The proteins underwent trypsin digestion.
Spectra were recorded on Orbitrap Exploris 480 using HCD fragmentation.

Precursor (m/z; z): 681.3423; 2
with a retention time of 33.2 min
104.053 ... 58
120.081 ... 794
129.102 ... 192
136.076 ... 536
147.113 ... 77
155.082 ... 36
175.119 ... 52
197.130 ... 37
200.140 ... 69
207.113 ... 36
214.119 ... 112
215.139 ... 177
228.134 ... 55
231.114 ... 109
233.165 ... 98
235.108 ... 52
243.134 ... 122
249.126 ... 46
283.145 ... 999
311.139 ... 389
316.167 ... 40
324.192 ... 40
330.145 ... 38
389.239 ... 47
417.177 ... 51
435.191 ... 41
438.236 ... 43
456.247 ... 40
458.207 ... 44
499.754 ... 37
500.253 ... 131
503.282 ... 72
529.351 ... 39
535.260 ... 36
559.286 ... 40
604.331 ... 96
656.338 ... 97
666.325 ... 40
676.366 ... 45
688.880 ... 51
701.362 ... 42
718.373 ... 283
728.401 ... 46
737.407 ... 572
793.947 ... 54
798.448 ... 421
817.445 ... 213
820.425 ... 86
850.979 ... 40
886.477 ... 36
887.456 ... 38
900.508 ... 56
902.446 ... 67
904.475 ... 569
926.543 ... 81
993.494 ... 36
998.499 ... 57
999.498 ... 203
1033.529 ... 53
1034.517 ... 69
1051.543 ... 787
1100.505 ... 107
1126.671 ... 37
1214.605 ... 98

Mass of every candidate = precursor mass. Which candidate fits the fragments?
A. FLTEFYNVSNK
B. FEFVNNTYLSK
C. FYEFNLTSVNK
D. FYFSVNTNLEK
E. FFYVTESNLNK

The answer is D.

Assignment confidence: confident
Marked peaks: 283.15 -> a2, 120.08 -> F immonium, 1051.54 -> y9, 904.48 -> y8, 136.08 -> Y immonium, 311.14 -> b2, 718.37 -> y6, 817.45 -> y7, 129.10 -> y1-H2O, 215.14 -> internal-LE-CO, 243.13 -> internal-LE, 214.12 -> internal-VN, 1214.61 -> y10, 604.33 -> y5, 147.11 -> y1, 503.28 -> y4, 200.14 -> internal-NL-CO, 1034.52 -> y9-NH3, 228.13 -> internal-NL, 1033.53 -> y9-H2O, 235.11 -> internal-FS, 389.24 -> y3, 458.21 -> b3, 207.11 -> internal-FS-CO